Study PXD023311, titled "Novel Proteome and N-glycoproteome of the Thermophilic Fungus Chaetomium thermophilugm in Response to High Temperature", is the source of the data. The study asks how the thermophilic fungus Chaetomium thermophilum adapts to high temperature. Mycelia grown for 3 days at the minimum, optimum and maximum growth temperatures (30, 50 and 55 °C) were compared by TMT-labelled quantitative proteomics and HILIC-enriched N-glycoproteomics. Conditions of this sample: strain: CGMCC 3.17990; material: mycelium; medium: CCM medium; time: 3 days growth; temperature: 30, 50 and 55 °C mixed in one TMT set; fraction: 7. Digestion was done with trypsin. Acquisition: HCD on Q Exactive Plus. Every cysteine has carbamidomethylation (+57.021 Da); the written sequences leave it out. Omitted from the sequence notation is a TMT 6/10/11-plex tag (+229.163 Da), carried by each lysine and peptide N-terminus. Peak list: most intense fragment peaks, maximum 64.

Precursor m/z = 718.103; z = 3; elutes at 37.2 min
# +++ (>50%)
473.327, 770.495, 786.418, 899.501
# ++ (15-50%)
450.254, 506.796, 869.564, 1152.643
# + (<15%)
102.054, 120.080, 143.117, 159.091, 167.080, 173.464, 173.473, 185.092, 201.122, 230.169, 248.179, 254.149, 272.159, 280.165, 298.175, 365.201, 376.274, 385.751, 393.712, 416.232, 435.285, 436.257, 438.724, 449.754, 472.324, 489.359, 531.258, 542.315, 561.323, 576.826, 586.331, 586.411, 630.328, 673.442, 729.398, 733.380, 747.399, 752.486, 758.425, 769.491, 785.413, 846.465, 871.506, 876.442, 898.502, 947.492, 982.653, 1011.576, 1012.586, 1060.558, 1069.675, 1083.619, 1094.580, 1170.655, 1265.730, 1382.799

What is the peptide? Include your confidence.
ADDVVGILASIVPSLPK (confident)

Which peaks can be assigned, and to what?
y1 376.274; y2 473.327; y3 586.411; y4 673.442; y5 770.495; y5++ 385.751; y6 869.564; y6++ 435.285; y7 982.653; y8 1069.675; b2 416.232; b3 531.258; b4 630.328; b5 729.398; b6 786.418; b7 899.501; b8 1012.586; b9 1083.619; b10 1170.655; b12 1382.799; y5-H2O 752.486; b10-H2O 1152.643; b11-H2O 1265.730; a6 758.425; a7 871.506; internal-PS-H2O 167.080; internal-PS 185.092; internal-SI 201.122; internal-LAS-H2O 254.149; internal-LAS 272.159; internal-PSL-H2O 280.165; internal-PSL 298.175; tag ion 230.169
Likely interfering peptide: FPSWEALFTLTSEQLR [z=3] - b3 561.323; y6 733.380; b4 747.399; y7 846.465; b5 876.442; b7 1060.558; y9 1094.580